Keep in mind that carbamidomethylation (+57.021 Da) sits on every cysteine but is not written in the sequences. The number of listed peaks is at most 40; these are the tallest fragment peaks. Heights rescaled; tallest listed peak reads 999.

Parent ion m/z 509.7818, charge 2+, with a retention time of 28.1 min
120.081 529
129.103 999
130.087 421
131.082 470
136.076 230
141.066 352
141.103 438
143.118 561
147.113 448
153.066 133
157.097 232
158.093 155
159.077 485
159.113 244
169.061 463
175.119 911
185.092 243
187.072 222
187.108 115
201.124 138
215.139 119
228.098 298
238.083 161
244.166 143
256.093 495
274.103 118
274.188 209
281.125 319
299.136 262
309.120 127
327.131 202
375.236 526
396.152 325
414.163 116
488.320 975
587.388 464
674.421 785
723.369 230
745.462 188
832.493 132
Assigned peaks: 175.119: y1 +R | 274.188: y2 +V | 375.236: y3 +T | 488.320: y4 +L | 587.388: y5 +V | 674.421: y6 +S | 745.462: y7 +A | 832.493: y8 +S | 187.072: b2 +EG | 274.103: b3 +S | 158.093: y1-NH3 | 169.061: b2-H2O | 256.093: b3-H2O | 327.131: b4-H2O | 414.163: b5-H2O | 159.077: a2 | 159.113: internal-SV-CO | 187.108: internal-SV | 201.124: internal-TV | 215.139: internal-LT
Potential peptides:
#1 EGSASVLTVR | 99%
Formula: C42H75N13O16
Precursor mass error: +3.5 ppm
Explained intensity: 51%
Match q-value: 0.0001
From protein: Collagen alpha-1(VII) chain (COL7A1, Q02388)
Species: Homo sapiens

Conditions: The sample was taken from Homo sapiens. Cell lysates (NP-40 buffer) or concentrated serum-free medium; TCA/acetone precipitation, RapiGest, reduction/alkylation, Trypsin/LysC digestion, C18 StageTip cleanup; label-free nano-LC-MS/MS on Q Exactive. Conditions of this sample: strain: A549; time: 48 h; medium: DMEM + 10% FBS 24 h, then serum-free DMEM 24 h. Proteins were cut into peptides with trypsin. Spectra were acquired by HCD fragmentation; the instrument was Q Exactive.